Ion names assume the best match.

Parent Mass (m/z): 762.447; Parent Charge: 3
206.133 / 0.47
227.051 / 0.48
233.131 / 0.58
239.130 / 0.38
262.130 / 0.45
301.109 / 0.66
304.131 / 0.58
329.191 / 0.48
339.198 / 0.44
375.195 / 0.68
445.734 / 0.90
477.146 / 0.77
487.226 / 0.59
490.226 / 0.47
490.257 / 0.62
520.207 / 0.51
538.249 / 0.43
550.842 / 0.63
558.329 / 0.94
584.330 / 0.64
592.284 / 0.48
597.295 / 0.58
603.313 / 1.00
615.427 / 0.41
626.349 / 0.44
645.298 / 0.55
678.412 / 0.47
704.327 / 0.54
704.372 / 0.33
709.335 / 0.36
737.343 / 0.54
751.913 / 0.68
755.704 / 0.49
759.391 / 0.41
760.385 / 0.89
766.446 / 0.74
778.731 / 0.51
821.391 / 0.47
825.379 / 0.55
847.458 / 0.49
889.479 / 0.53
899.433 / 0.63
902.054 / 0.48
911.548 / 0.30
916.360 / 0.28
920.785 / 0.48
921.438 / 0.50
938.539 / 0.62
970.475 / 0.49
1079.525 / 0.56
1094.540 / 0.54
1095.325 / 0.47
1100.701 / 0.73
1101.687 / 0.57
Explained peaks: 615.43 is y(5); 1100.70 is y(9); 550.84 is y(9)(2+); 558.33 is b(5)
What it could be:
- AIM(ox)LLLNGETIPQLFITIIR [tentative]
Observed mass: 2284.319 Da

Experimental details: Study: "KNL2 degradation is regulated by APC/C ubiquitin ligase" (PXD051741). Organism: Arabidopsis thaliana. Conditions of this sample: extract: IgG bead affinity purification, in-gel tryptic digest. For digestion, trypsin was used. Data acquired on maXis.